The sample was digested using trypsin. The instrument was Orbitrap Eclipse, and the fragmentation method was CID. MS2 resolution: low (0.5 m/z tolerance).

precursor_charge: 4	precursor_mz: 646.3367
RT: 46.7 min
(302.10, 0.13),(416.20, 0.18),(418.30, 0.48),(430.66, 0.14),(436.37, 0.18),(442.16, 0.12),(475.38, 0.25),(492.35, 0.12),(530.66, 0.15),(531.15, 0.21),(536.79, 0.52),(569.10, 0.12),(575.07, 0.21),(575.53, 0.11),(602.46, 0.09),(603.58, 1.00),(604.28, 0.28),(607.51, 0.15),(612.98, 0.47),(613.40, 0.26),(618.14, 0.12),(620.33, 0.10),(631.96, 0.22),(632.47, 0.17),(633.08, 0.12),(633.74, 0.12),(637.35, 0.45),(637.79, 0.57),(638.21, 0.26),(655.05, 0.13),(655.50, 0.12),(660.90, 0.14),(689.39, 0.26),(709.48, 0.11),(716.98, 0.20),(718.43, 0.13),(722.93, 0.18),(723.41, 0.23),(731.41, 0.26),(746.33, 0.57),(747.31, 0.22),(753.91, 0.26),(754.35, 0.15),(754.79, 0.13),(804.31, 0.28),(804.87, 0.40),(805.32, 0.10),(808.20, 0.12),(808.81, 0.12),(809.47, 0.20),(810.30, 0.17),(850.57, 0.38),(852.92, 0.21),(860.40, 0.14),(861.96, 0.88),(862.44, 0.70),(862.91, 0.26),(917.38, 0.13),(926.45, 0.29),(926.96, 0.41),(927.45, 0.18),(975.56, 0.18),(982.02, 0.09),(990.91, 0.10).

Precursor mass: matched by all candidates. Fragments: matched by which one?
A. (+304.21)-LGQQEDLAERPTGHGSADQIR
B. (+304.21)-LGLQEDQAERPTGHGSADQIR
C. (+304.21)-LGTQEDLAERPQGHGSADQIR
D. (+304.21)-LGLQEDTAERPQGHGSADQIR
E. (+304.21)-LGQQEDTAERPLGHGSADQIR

E, i.e. (+304.21)-LGQQEDTAERPLGHGSADQIR.

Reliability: secure
Ions assigned: y3 = 416.20; b1 = 418.30; b2 = 475.38; y15+++ = 536.79; y5 = 602.46; b14+++ = 612.98; y6 = 689.39; b10++ = 716.98; y13++ = 718.43; b4 = 731.41; y7 = 746.33; y7 isotope = 747.31; y14++ = 753.91; y15++ = 804.87; b13++ = 850.57; b5 = 860.40; y16++ = 861.96; y17++ = 926.45; b6 = 975.56